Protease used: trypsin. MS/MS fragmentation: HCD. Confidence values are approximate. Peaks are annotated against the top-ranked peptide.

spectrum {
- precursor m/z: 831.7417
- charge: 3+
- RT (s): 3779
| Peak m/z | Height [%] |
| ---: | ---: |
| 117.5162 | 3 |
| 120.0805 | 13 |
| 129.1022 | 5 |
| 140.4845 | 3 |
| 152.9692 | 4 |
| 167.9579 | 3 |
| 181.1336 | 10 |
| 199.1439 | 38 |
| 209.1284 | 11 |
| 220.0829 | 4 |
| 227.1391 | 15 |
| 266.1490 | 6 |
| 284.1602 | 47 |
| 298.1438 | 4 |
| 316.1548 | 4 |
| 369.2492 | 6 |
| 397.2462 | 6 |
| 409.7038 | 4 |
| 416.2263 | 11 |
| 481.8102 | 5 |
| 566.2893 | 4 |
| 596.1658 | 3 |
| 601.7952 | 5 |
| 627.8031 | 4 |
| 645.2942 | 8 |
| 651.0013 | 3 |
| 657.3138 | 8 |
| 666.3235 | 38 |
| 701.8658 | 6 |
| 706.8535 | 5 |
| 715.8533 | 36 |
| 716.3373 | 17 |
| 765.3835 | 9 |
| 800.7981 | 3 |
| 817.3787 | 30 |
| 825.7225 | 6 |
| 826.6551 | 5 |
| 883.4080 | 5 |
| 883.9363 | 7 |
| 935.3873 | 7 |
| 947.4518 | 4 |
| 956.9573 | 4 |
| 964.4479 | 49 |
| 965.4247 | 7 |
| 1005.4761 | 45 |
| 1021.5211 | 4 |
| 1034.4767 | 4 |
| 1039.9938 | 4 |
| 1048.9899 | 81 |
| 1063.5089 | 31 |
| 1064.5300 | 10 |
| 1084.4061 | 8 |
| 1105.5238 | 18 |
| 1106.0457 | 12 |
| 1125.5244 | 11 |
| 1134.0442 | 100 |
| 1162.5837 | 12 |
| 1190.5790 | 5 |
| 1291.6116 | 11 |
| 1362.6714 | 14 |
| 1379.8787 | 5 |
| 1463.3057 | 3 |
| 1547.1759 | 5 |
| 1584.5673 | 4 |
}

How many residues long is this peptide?
It contains 23 residues.

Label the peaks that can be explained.
- y4, 416.2263
- y6 +ND, 645.2942
- y7 +A, 716.3373
- y8 +T, 817.3787
- y9 +F, 964.4479
- y10 +V, 1063.5089
- y11 +V, 1162.5837
- y12 +E, 1291.6116
- y13 +A, 1362.6714
- y16²⁺ +HEH, 883.4080
- y17²⁺ +F, 956.9573
- y18²⁺ +P, 1005.4761
- y19²⁺ +S, 1048.9899
- y20²⁺ +I, 1105.5238
- y21²⁺ +G, 1134.0442
- y22²⁺ +L, 1190.5790
- b2 +(ac)-AL, 227.1391
- b3 +G, 284.1602
- b4 +I, 397.2462
- b10²⁺, 566.2893
- b11²⁺ +A, 601.7952
- b12²⁺ +E, 666.3235
- b13²⁺ +V, 715.8533
- b14²⁺ +V, 765.3835
- y19-H2O²⁺, 1039.9938
- y21-NH3²⁺, 1125.5244
- b2-H2O, 209.1284
- b3-H2O, 266.1490
- b12-H2O²⁺, 657.3138
- b13-H2O²⁺, 706.8535
- a2, 199.1439
- a4, 369.2492
- immonium F, 120.0805

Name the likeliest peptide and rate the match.
(ac)-ALGISPFHEHAEVVFTANDSGPR 0.99

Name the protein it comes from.
Transthyretin (TTR, P02766), residues 101 to 123.